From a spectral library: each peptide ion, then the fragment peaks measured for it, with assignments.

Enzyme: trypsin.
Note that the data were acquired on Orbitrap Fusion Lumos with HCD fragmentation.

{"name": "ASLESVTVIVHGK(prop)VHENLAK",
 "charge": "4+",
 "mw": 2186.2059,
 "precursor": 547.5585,
 "ms2": [[159.0764, 201, "b2"], [159.1127, 639], [173.1283, 972], [175.1188, 191], [185.1653, 128], [187.1078, 134], [199.0713, 185], [201.1232, 404, "y2-NH3"], [215.1389, 428], [219.1160, 138], [226.1549, 740], [237.1347, 142], [243.1338, 387], [244.1654, 5850, "a3"], [254.1498, 420, "b3-H2O"], [270.1444, 244, "internal-SVT-H2O"], [276.1705, 296], [282.1812, 475], [288.1553, 159, "internal-SVT"], [298.1397, 171], [304.1655, 10000], [314.2073, 188, "y3-NH3"], [381.1769, 268], [399.1882, 285], [405.1767, 114], [410.2777, 200], [410.5270, 164], [428.2866, 8335], [445.2769, 194, "y4"], [454.2660, 2798], [467.6047, 196, "y12+++"], [480.2446, 161], [488.2687, 175], [498.2551, 142], [500.6278, 117, "y13+++"], [501.2566, 367], [526.2997, 230, "y9++"], [534.3113, 211, "y14+++"], [574.3207, 134, "y5"], [590.3400, 136], [594.8276, 1306, "y10++"], [596.3438, 122, "y16+++"], [633.3541, 335], [635.8489, 151, "y11-NH3++"], [644.3616, 862, "y11++"], [692.3918, 206, "y12-NH3++"], [700.9035, 1457, "y12++"], [711.3788, 284, "y6"], [727.9084, 115], [750.4377, 803, "y13++"], [785.4369, 112], [791.9542, 146, "y14-H2O++"], [800.9617, 2036, "y14++"], [810.4465, 161, "y7"], [846.4311, 194], [847.4304, 386], [850.4944, 219, "y15++"], [894.0112, 753, "y16++"], [949.5282, 118, "y17-H2O++"], [958.5316, 195, "y17++"], [994.5624, 120, "y8"], [1051.5878, 793, "y9"], [1188.6465, 652, "y10"], [1287.7166, 218, "y11"]]}
Estimated confidence: high